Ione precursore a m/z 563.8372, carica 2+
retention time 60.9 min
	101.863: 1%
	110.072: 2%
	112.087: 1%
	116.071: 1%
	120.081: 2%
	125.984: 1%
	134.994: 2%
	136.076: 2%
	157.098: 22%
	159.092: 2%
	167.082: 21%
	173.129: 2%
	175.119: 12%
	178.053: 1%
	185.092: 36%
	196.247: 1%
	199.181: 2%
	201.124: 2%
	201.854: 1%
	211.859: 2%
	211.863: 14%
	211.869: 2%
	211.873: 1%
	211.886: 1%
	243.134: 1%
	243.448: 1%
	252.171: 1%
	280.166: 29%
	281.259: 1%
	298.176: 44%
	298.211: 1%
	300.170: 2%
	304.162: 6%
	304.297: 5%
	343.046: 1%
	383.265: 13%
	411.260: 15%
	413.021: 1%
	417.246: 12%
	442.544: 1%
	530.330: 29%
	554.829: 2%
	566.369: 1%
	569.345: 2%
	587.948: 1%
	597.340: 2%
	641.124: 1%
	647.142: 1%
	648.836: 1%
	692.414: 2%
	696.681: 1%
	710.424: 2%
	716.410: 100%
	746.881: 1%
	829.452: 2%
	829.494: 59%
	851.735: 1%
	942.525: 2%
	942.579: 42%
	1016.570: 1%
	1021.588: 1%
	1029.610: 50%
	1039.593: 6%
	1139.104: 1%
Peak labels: 175.119: y1 +R; 304.162: y2 +E; 417.246: y3 +L; 530.330: y4 +L; 716.410: y5 +W; 829.494: y6 +L; 942.579: y7 +L; 1029.610: y8 +S; 185.092: b2 +PS; 298.176: b3 +L; 411.260: b4 +L; 597.340: b5 +W; 710.424: b6 +L; 167.082: b2-H2O; 280.166: b3-H2O; 692.414: b6-H2O; 157.098: a2; 383.265: a4; 569.345: a5; 554.829: precursor-H2O^2+; 173.129: int(SL-CO); 201.124: int(SL); 243.134: int(LE); 300.170: int(LW); 112.087: imm R-NH3; 159.092: imm W
Hits:
  PSLLWLLER (99%)
Chemical formula: C54H87N13O13; Calculated monoisotopic mass: 1125.6546 Da; Mass error: +4.6 ppm; Matched intensity: 87%; Protein: 5' exonuclease Apollo (DCLRE1B, Q9H816); Organism: Homo sapiens

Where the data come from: The analysed material came from Homo sapiens. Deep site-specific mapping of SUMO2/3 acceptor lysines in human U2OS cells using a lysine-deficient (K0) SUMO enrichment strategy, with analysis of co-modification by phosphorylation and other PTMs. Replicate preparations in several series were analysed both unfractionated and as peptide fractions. Experimental condition: strain: U2OS; material: cells; method: Q Exactive HF; fraction: F6. Enzymatic digestion was performed using trypsin. Note that fragmentation was by HCD.